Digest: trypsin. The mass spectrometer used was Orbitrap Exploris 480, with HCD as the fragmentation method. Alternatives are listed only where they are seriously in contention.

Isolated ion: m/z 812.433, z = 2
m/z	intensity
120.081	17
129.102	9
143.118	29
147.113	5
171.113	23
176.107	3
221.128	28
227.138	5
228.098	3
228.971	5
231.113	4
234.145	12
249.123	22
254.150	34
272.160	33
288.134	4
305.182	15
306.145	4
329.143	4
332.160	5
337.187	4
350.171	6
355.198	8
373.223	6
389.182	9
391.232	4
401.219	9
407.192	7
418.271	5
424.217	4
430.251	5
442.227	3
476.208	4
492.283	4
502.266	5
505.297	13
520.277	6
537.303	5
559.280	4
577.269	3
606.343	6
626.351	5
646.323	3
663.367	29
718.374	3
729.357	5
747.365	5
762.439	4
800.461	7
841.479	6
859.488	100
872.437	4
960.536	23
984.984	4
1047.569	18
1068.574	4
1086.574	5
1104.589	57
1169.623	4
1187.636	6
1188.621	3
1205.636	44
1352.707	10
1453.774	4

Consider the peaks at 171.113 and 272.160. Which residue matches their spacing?
The difference is 101.047, which corresponds to threonine (T), residue mass 101.048.

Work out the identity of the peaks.
147.113 y1+ +K | 234.145 y2+ +S | 305.182 y3+ +A | 418.271 y4+ +I | 505.297 y5+ +S | 606.343 y6+ +T | 663.367 y7+ +G | 762.439 y8+ +V | 859.488 y9+ +P | 430.251 y9++ | 960.536 y10+ +T | 1047.569 y11+ +S | 1104.589 y12+ +G | 1205.636 y13+ +T | 1352.707 y14+ +F | 171.113 b2+ +GI | 272.160 b3+ +T | 520.277 b5+ +FT | 129.102 y1-H2O+ | 841.479 y9-H2O+ | 1086.574 y12-H2O+ | 1187.636 y13-H2O+ | 1188.621 y13-NH3+ | 718.374 y15-H2O++ | 254.150 b3-H2O+ | 401.219 b4-H2O+ | 502.266 b5-H2O+ | 646.323 b7-H2O+ | 747.365 b8-H2O+ | 143.118 a2+ | 492.283 a5+ | 221.128 int(TF-CO) | 231.113 int(TF-H2O) | 249.123 int(TF) | 288.134 int(FTG-H2O) | 306.145 int(FTG) | 332.160 int(TFT-H2O) | 350.171 int(TFT) | 355.198 int(TPVG) | 407.192 int(TFTG) | 442.227 int(PVGTS) | 120.081 Imm-F

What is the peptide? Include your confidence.
GITFTGSTPVGTSIASK (confident, 99%)

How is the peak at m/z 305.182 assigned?
Ion y3+ is the peak at m/z 305.182: the last 3 residues (ASK), charge 1+.

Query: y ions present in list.
y1, y2, y3, y4, y5, y6, y7, y8, y9, y10, y11, y12, y13 and y14.

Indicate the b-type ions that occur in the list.
b2, b3 and b5.